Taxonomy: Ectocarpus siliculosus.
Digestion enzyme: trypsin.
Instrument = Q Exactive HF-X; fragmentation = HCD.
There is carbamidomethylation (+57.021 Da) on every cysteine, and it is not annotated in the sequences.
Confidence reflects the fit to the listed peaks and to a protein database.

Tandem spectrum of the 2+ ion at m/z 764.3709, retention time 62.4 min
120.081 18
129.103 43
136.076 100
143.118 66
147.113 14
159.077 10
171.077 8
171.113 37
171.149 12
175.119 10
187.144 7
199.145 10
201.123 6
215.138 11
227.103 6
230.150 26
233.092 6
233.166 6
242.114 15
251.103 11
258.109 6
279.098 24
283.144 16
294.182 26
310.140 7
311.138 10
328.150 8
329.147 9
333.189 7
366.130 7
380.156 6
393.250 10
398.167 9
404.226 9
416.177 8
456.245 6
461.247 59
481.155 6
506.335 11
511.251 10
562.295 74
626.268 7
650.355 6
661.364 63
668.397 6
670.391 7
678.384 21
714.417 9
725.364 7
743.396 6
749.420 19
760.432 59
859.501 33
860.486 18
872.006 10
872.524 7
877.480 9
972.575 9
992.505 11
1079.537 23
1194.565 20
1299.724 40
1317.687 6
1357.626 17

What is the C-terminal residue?
Lysine, symbol K.

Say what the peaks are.
147.11,y1
294.18,y2
393.25,y3
506.34,y4
678.38,y6
749.42,y7
877.48,y8
992.51,y9
1079.54,y10
1194.57,y11
1357.63,y12
171.11,b2
129.10,y1-H2O
143.12,a2
251.10,int(YD-CO)
279.10,int(YD)
366.13,int(YDS)
481.16,int(YDSD)
120.08,imm F
136.08,imm Y

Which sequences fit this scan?
AVYDSDQAGDLVFK - 0.99
Another precursor seems to contribute: ASTSSITLTKPETIVVVTGATGR/3 at m/z 763.76, with b2 159.08, y1 175.12, y3 333.19, y4 404.23, y5 461.25, y6 562.30, y7 661.36, y8 760.43, y9 859.50, y13 1299.72, b13 1317.69